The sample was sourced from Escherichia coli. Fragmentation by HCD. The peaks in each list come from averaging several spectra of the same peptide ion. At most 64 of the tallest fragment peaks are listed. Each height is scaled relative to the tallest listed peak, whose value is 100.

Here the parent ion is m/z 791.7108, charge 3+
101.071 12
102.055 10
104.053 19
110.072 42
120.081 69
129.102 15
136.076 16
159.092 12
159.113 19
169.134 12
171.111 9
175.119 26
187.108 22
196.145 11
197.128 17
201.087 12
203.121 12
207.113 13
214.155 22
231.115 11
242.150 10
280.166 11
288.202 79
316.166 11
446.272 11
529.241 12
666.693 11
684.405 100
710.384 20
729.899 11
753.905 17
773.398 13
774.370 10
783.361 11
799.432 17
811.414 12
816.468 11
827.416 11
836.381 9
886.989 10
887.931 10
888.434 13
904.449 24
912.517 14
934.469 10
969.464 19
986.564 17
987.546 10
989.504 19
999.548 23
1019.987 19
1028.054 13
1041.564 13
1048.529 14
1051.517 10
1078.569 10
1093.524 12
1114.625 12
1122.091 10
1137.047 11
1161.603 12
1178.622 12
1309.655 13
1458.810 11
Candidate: VSFTYN[Deamidated]DHVMHELDPALDLR, 99%
Theoretical neutral mass: 2372.1107 Da | From protein: Uncharacterized protein YidR (yidR, P31455) | Position in protein: 150-169 | Organism: Escherichia coli | Residues the ladder does not order: V1-S2, F3-Y5, N6-D7, H8-V9, P15-D18
Peaks accounted for:
101.071 12 unknown
102.055 10 immonium E
104.053 19 immonium M
110.072 42 immonium H
120.081 69 immonium F
129.102 15 unknown
136.076 16 immonium Y
159.092 12 unknown
159.113 19 a2
169.134 12 unknown
171.111 9 unknown
175.119 26 y1
187.108 22 b2
196.145 11 unknown
197.128 17 unknown
201.087 12 unknown
203.121 12 int VM-CO
207.113 13 unknown
214.155 22 unknown
231.115 11 int VM
242.150 10 unknown
280.166 11 unknown
288.202 79 y2
316.166 11 b3-H2O
446.272 11 unknown
529.241 12 unknown
666.693 11 unknown
684.405 100 y6
710.384 20 unknown
729.899 11 unknown
753.905 17 unknown
773.398 13 y13 2+
774.370 10 unknown
783.361 11 unknown
799.432 17 y7
811.414 12 unknown
816.468 11 unknown
827.416 11 unknown
836.381 9 unknown
886.989 10 unknown
887.931 10 unknown
888.434 13 y15 2+
904.449 24 unknown
912.517 14 y8
934.469 10 unknown
969.464 19 unknown
986.564 17 unknown
987.546 10 unknown
989.504 19 unknown
999.548 23 unknown
1019.987 19 unknown
1028.054 13 unknown
1041.564 13 y9
1048.529 14 unknown
1051.517 10 unknown
1078.569 10 unknown
1093.524 12 unknown
1114.625 12 unknown
1122.091 10 unknown
1137.047 11 unknown
1161.603 12 y10-NH3
1178.622 12 y10
1309.655 13 y11
1458.810 11 unknown